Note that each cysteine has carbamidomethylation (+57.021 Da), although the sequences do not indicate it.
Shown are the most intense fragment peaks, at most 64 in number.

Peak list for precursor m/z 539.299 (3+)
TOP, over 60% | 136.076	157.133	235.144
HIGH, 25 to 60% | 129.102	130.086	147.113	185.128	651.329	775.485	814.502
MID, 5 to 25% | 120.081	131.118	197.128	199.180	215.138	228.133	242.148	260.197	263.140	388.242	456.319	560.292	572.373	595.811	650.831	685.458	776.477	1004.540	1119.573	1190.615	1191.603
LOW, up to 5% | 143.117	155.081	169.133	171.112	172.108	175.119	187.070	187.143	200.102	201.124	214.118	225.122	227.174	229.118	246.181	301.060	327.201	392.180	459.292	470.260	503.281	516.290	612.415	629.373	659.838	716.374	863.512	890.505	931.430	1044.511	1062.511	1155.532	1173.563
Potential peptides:
- ALLQADNDYRPVLK: firm
Molecular formula: C72H118N20O22; Calculated monoisotopic mass: 1614.8730 Da; Matched intensity: 65%; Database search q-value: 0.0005; Measured neutral mass: 1614.875 Da; Order not fixed by the main ion series: A1-L2, P11-V12
Assignments: [(147.113, "y1"), (260.197, "y2"), (456.319, "y4"), (612.415, "y5"), (775.485, "y6"), (388.242, "y6++"), (890.505, "y7"), (1004.540, "y8"), (1119.573, "y9"), (560.292, "y9++"), (1190.615, "y10"), (595.811, "y10++"), (659.838, "y11++"), (716.374, "y12++"), (185.128, "b2"), (129.102, "y1-H2O"), (130.086, "y1-NH3"), (650.831, "y11-H2O++"), (651.329, "y11-NH3++"), (157.133, "a2"), (169.133, "internal PV-CO"), (172.108, "internal QA-CO"), (187.070, "internal AD"), (197.128, "internal PV"), (199.180, "internal LL-CO"), (200.102, "internal QA"), (227.174, "internal LL"), (242.148, "internal LQ"), (516.290, "internal YRPV"), (136.076, "imm. Y")]

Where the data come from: Proteins were cut into peptides with trypsin. The peptides were measured on Q Exactive HF.